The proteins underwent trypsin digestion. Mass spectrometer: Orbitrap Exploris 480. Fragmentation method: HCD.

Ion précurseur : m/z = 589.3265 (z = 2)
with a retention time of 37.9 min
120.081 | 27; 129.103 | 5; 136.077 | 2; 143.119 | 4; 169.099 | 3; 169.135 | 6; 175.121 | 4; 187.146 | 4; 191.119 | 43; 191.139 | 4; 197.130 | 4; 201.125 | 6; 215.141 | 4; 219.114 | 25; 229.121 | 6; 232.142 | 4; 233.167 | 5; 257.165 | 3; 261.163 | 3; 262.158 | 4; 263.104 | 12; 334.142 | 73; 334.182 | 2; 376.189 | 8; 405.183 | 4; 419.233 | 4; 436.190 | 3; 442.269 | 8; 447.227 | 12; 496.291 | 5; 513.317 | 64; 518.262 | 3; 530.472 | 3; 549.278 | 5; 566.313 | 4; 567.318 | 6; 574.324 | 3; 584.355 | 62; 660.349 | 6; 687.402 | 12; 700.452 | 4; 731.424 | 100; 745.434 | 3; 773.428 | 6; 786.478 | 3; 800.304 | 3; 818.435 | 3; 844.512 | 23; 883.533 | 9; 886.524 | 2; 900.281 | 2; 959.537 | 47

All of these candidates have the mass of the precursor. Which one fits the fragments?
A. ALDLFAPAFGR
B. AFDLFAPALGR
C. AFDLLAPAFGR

B. The matched b and y ions number 2 for A, 11 for B and 8 for C.

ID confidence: firm, 99%
Marked peaks: 120.081 Imm-F; 169.099 internal AP; 175.121 y1; 191.119 a2; 201.125 internal DL-CO; 219.114 b2; 229.121 internal DL; 232.142 y2; 233.167 internal LF-CO; 257.165 y5^2; 261.163 internal LF; 263.104 internal FD; 334.142 b3; 376.189 internal FDL; 419.233 a4; 447.227 b4; 496.291 y5-NH3; 513.317 y5; 584.355 y6; 731.424 y7; 844.512 y8; 959.537 y9